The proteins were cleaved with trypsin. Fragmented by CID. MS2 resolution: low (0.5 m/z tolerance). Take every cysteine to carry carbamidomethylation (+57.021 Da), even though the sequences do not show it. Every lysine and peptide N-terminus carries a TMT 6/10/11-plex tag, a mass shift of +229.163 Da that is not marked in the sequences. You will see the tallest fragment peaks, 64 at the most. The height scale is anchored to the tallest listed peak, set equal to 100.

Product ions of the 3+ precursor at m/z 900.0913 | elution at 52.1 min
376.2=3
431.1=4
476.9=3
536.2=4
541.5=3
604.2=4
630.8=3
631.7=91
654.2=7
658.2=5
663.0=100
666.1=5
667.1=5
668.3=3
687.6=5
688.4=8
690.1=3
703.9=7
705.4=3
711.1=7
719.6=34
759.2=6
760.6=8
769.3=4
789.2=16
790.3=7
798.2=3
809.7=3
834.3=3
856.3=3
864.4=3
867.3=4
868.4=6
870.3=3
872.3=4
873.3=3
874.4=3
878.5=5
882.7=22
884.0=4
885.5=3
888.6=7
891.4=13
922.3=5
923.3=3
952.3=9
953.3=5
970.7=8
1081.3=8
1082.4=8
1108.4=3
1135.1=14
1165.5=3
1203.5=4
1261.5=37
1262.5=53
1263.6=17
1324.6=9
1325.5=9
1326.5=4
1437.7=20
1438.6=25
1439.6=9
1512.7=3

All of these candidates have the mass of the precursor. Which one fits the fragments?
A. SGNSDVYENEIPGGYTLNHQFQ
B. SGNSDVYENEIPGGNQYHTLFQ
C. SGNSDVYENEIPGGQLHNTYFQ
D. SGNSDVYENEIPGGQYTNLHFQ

D, that is, SGNSDVYENEIPGGQYTNLHFQ. Matches (b and y ions) = 12 for A, 12 for B, 13 for C and 16 for D.

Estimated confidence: very high
Explained peaks: y3 at 431.1; y5 at 658.2; y6 at 759.2; y7 at 922.3; y11 at 1261.5; y11 2+ at 631.7; b5 at 690.1; b6 at 789.2; b7 at 952.3; b8 at 1081.3; b10 at 1324.6; b10 2+ at 663.0; b11 at 1437.7; b11 2+ at 719.6; b6 isotope at 790.3; y7 isotope at 923.3; b7 isotope at 953.3; b10 isotope at 1325.5